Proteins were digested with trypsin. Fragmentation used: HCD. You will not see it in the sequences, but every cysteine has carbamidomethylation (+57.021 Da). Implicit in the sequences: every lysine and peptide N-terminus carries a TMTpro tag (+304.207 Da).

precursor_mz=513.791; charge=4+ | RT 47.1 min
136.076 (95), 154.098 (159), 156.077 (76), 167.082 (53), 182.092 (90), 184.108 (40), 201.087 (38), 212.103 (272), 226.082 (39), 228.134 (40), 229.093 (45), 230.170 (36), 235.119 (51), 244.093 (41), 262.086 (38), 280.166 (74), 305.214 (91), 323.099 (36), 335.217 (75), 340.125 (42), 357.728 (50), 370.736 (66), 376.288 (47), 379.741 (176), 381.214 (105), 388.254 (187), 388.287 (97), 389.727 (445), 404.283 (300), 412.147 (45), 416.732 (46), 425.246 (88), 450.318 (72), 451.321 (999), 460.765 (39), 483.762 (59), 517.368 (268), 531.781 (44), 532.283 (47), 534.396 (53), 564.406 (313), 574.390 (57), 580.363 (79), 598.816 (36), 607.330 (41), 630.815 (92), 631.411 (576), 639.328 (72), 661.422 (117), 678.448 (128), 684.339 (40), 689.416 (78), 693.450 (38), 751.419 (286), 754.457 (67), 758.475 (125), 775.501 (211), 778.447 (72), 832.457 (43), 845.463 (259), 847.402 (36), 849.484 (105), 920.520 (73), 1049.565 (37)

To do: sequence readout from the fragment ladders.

Converting the precursor at m/z 513.791 (4+) to neutral mass gives 2051.135 Da.

y ions: C-terminus first, starting mass water plus a proton (19.018):
y1 451.321: +432.303 = K(+304.21)
y2 564.406: +113.085 = L/I
y3 678.448: +114.042 = N
y4 775.501: +97.053 = P
From: last y ion; to: whole peptide (MH+); difference: 1276.64 = an unassigned stretch

b series, read from the N-terminus, beginning at a proton (1.007):
b1 404.283: +403.276 = V with the terminal +304.21
b2 517.368: +113.085 = L/I
b3 631.411: +114.043 = N
b4 778.447: +147.036 = M(+15.99)
b5 849.484: +71.037 = A
b6 920.520: +71.036 = A
b7 1049.565: +129.045 = E

The complement of y 775.501 lies 228.08 from b 1049.565: a gap, perhaps M + P, or N + N

Sequence with mass gaps: VLNM[+15.9949]AAE<228.08>PNLK. Leu and Ile weigh the same, so both are written L.

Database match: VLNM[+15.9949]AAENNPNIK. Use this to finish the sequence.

228.08 = NN (calculated 228.086)
Calculated mass 2051.133 Da; observed 2051.135 Da.

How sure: firm
Peak labels: y1 (451.321) | b3 (631.411) | y2 (564.406) | b1 (404.283) | int NP (212.103) | b2 (517.368) | y4 (775.501) | y4 2+ (388.254) | y4-NH3 2+ (379.741) | y3 (678.448) | y4-NH3 (758.475) | y3-NH3 (661.422) | b5 (849.484) | tag ion (305.214) | b6 (920.520) | b4 (778.447) | a1 (376.288) | int NN (229.093) | b5-NH3 (832.457) | int EN (244.093) | int NP-CO (184.108) | int LN (228.134) | int EN-H2O (226.082) | int AE (201.087) | int NM[+15.9949] (262.086) | b7 (1049.565)